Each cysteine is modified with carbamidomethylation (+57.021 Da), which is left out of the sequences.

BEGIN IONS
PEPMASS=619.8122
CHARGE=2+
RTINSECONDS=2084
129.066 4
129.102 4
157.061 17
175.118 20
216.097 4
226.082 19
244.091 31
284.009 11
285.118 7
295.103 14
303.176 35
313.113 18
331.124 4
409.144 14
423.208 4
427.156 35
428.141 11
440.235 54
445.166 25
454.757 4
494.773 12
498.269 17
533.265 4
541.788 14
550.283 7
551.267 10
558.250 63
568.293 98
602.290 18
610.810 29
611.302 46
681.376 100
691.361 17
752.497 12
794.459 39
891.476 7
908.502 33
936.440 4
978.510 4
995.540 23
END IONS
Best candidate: (+42.01)-SNSNLIQHQR
Match confidence: 0.99
Lower-ranked matches: none in contention
Mods: acetylation on the N-terminus; Chemical formula: C50H83N19O18; Calculated monoisotopic mass: 1237.6163 Da; Share of listed intensity explained: 83%; Cleavages seen: 8 of 9; Source protein: Zinc finger protein 571 (ZNF571, Q7Z3V5)
Peak identities: y5 = 681.376, y4 = 568.293, b5 = 558.250, y3 = 440.235, precursor-NH3^2+ = 611.302, y6 = 794.459, b4-H2O = 427.156, y2 = 303.176, y7 = 908.502, b2 = 244.091, precursor-H2O^2+ = 610.810, b4 = 445.166, y8 = 995.540, y1 = 175.118, b2-H2O = 226.082, b3-H2O = 313.113, y8^2+ = 498.269, b4-NH3 = 428.141, y4-NH3 = 551.267, y7-NH3 = 891.476, y4-H2O = 550.283, a2 = 216.097, b3 = 331.124, y8-NH3 = 978.510, y3-NH3 = 423.208, y7^2+ = 454.757

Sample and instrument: The biological source of the sample is Homo sapiens. Spectra were acquired by HCD fragmentation.